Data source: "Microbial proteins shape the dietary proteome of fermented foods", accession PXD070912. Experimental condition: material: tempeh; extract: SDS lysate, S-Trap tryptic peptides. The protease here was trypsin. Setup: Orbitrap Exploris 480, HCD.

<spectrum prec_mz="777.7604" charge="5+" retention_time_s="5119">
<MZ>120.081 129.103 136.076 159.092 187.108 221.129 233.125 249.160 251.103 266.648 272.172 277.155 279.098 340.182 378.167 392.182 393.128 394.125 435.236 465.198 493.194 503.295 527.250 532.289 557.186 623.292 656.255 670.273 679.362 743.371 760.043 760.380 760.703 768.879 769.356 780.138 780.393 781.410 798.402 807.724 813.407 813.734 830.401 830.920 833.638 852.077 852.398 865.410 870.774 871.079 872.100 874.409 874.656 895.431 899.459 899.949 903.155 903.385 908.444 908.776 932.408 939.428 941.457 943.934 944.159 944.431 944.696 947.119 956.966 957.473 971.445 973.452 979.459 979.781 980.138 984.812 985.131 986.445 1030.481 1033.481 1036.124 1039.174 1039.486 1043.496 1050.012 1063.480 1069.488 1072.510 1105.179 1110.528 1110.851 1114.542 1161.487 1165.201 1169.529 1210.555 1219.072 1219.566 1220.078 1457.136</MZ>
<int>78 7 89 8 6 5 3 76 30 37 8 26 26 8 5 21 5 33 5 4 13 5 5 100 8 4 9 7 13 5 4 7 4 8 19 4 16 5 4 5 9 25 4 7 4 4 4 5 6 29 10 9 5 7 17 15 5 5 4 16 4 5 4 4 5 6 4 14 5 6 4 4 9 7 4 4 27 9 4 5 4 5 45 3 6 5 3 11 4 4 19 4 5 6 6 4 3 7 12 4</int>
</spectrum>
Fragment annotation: y2 +PR (272.17); y3 +Y (435.24); y4 +P (532.29); y4(2+) (266.65); y5 +F (679.36); y5(2+) (340.18); y7 +DT (895.43); y15(2+) (830.92); y16(2+) +H (899.46); y17(2+) +N(deam) (956.97); y19(2+) +GE (1050.01); y22(2+) +PDK (1220.08); y22(3+) (813.73); y23(3+) +D (852.08); y24(3+) +G (871.08); y25(3+) +L (908.78); y26(3+) +D (947.12); y27(3+) +N (985.13); y28(3+) +Y (1039.49); y29(3+) +V (1072.51); y30(3+) +D (1110.85); y31(3+) +Y (1165.20); b2 +IY (277.16); b3 +D (392.18); b5 +YD (670.27); b7 +VY (932.41); b9 +ND (1161.49); b29(3+) (1069.49); y11-H2O (1219.57); a2 (249.16); int. YD-CO (251.10); int. YD (279.10); int. YDV (378.17); int. DYD (394.13); int. DYDV (493.19); int. PDKGE (527.25); int. YDYD (557.19); immonium F (120.08); immonium Y (136.08); y17(2+)+i (957.47)
Possible peptides:
#1 IYDYDVYNDLGDPDKGEN(deam)HARPVLGGN(deam)DTFPYPR (very likely, 90%)
Molecular formula: C173H246N44O59 | Share of listed intensity explained: 71% | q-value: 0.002 | Observed mass: 3883.766 Da | Order taken from the database: I1-Y2, P13-K15, G16-E17, A20-N27, D28-T29, P33-R34